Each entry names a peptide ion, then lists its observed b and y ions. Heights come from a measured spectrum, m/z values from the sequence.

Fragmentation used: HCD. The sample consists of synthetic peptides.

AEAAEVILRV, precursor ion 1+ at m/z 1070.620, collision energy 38
201.0870 ... 46 b2
272.1241 ... 100 b3
274.1874 ... 7 y2
343.1612 ... 39 b4
387.2714 ... 8 y3
472.2038 ... 64 b5
500.3555 ... 25 y4
571.2722 ... 41 b6
599.4239 ... 23 y5
684.3563 ... 10 b7
728.4665 ... 7 y6
870.5407 ... 21 y8
953.5414 ... 7 b9

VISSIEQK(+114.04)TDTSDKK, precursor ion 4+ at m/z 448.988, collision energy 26
138.1075 ... 3 y2++
147.1128 ... 9 y1
213.1598 ... 44 b2
275.2078 ... 30 y2
289.6609 ... 16 y5++
300.1918 ... 4 b3
347.1743 ... 3 y6++
387.2238 ... 7 b4
388.8667 ... 2 y9+++
390.2347 ... 5 y3
397.6982 ... 12 y7++
431.8809 ... 3 y10+++
469.5756 ... 22 y11+++
477.2667 ... 13 y4
498.5862 ... 13 y12+++
500.3079 ... 2 b5
518.7671 ... 29 y8++
527.5969 ... 69 y13+++
565.2916 ... 16 y14+++
578.3144 ... 22 y5
582.7964 ... 35 y9++
608.3144 ... 2 b10++
647.3177 ... 95 y10++
693.3414 ... 16 y6
703.8597 ... 100 y11++
747.3757 ... 53 y12++
790.8917 ... 51 y13++
794.3890 ... 18 y7
1036.5270 ... 4 y8
1164.5854 ... 1 y9

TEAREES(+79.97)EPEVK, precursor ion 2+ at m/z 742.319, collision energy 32
147.1128 ... 71 y1
231.0975 ... 13 b2
246.1812 ... 100 y2
458.2358 ... 9 b4
472.2766 ... 84 y4
587.2784 ... 8 b5
601.3192 ... 9 y5
627.2741 ... 20 y10++
716.3210 ... 25 b6
1012.3619 ... 15 b8
1238.4573 ... 35 b10
1337.5256 ... 13 b11

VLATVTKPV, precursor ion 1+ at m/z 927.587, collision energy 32
213.1598 ... 47 b2
215.1390 ... 57 y2
284.1969 ... 36 b3
343.2340 ... 44 y3
385.2445 ... 100 b4
444.2816 ... 26 y4
484.3130 ... 43 b5
543.3501 ... 7 y5
585.3607 ... 30 b6
644.3978 ... 7 y6
713.4556 ... 24 b7
715.4349 ... 4 y7
810.5084 ... 11 b8

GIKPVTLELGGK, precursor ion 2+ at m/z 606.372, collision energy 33
147.1128 ... 3 y1
171.1128 ... 3 b2
204.1343 ... 4 y2
261.1557 ... 9 y3
299.2078 ... 2 b3
374.2398 ... 15 y4
396.2605 ... 2 b4
457.2713 ... 10 y9++
503.2824 ... 7 y5
521.3188 ... 33 y10++
616.3665 ... 5 y6
717.4141 ... 13 y7
816.4825 ... 6 y8
838.5033 ... 2 b8
913.5353 ... 100 y9
1041.6302 ... 4 y10

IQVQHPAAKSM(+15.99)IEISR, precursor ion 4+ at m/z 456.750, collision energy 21
242.1499 ... 17 b2
303.6715 ... 1 b5++
341.2183 ... 2 b3
406.8885 ... 22 y11+++
452.5749 ... 12 y12+++
495.2610 ... 4 y13+++
504.2776 ... 1 y4
525.7842 ... 1 y9++
528.2839 ... 100 y14+++
561.3028 ... 2 y10++
570.9700 ... 56 y15+++
606.3358 ... 5 b5
609.8292 ... 23 y11++
678.3586 ... 5 y12++
742.3879 ... 2 y13++

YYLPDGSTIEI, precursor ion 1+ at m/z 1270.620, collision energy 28
261.1445 ... 2 y2
327.1339 ... 16 b2
652.2977 ... 3 b5
709.3192 ... 5 b6
796.3512 ... 5 b7
831.4094 ... 100 y8
897.3989 ... 12 b8
944.4935 ... 25 y9
1010.4829 ... 10 b9
1139.5255 ... 7 b10

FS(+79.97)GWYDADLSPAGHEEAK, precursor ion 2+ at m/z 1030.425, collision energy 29
218.1499 ... 12 y2
347.1925 ... 6 y3
476.2351 ... 8 y4
613.2940 ... 10 y5
670.3155 ... 19 y6
741.3526 ... 8 y7
751.8416 ... 9 y14++
838.4053 ... 100 y8
844.8812 ... 7 y15++
873.3919 ... 13 y16++
925.4374 ... 75 y9
1038.5215 ... 38 y10
1153.5483 ... 34 y11
1224.5854 ... 40 y12
1339.6124 ... 46 y13
1502.6758 ... 24 y14

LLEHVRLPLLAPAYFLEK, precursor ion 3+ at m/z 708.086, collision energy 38
147.1128 ... 77 y1
227.1754 ... 49 b2
374.7269 ... 49 b6++
389.2395 ... 36 y3
431.2689 ... 41 b7++
434.2342 ... 54 y7++
479.7953 ... 82 b8++
493.2769 ... 25 b4
536.3373 ... 80 b9++
592.8793 ... 42 b10++
628.3979 ... 73 b11++
699.3712 ... 46 y5
712.4428 ... 46 b13++
748.4464 ... 36 b6
770.4083 ... 30 y6
861.5305 ... 30 b7
867.4611 ... 100 y7
938.4982 ... 37 y8
948.5407 ... 30 y16++
958.5833 ... 31 b8
1071.6674 ... 64 b9
1184.7513 ... 29 b10
1255.7885 ... 43 b11

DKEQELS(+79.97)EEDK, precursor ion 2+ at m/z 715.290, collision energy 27
147.1128 ... 42 y1
244.1292 ... 72 b2
262.1397 ... 100 y2
373.1718 ... 75 b3
391.1823 ... 26 y3
501.2303 ... 35 b4
520.2249 ... 24 y4
630.2729 ... 38 b5
687.2233 ... 57 y5
743.3570 ... 43 b6
800.3074 ... 20 y6
1039.3979 ... 22 b8
1168.4406 ... 45 b9
1186.4512 ... 63 y9
1283.4675 ... 27 b10

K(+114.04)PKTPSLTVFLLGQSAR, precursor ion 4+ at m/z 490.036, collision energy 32
175.1190 ... 6 y1
231.1270 ... 2 y4++
246.1561 ... 3 y2
316.1797 ... 3 y6++
333.1881 ... 18 y3
340.1979 ... 2 b2
433.7584 ... 2 b7++
461.2467 ... 18 y4
484.2822 ... 21 b8++
518.2681 ... 100 y5
533.8164 ... 36 b9++
569.3406 ... 3 b4
607.3506 ... 26 b10++
631.3522 ... 36 y6
663.8926 ... 8 b11++
744.4363 ... 5 y7
745.4223 ... 1 y14++
753.4254 ... 2 b6
866.5094 ... 4 b7
891.5047 ... 2 y8
967.5571 ... 7 b8
1066.6255 ... 10 b9
1213.6940 ... 5 b10

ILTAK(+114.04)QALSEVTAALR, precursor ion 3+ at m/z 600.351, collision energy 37
175.1190 ... 17 y1
227.1754 ... 30 b2
266.1661 ... 1 y5++
288.2030 ... 6 y2
328.2231 ... 5 b3
359.2401 ... 15 y3
430.2773 ... 30 y4
531.3250 ... 87 y5
630.3933 ... 53 y6
641.3981 ... 3 b5
700.8964 ... 8 y12++
736.4150 ... 2 y13++
759.4359 ... 33 y7
769.4567 ... 2 b6
786.9388 ... 2 y14++
840.4938 ... 9 b7
846.4680 ... 100 y8
953.5778 ... 2 b8
959.5520 ... 37 y9
1030.5891 ... 43 y10
1040.6099 ... 1 b9
1158.6477 ... 32 y11
1169.6525 ... 2 b10
1400.7856 ... 2 y12

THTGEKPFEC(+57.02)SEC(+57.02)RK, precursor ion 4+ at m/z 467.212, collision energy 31
147.1128 ... 22 y1
232.1259 ... 8 y3++
239.1139 ... 68 b2
296.6472 ... 3 y4++
303.2139 ... 5 y2
340.1616 ... 13 b3
376.1903 ... 3 b7++
397.1830 ... 4 b4
404.8427 ... 47 y9+++
420.1786 ... 11 y6++
449.7245 ... 6 b8++
463.2446 ... 19 y3
484.6999 ... 15 y7++
509.5624 ... 11 y12+++
514.2458 ... 5 b9++
526.2256 ... 18 b5
543.2449 ... 38 y13+++
558.2341 ... 45 y8++
588.9313 ... 4 y14+++
592.2872 ... 15 y4
594.2611 ... 3 b10++
606.7604 ... 100 y9++
654.3206 ... 7 b6
670.8079 ... 6 y10++
679.3192 ... 19 y5
735.3292 ... 5 y11++
763.8400 ... 12 y12++
839.3499 ... 13 y6
968.3925 ... 12 y7
1115.4608 ... 6 y8
1212.5135 ... 4 y9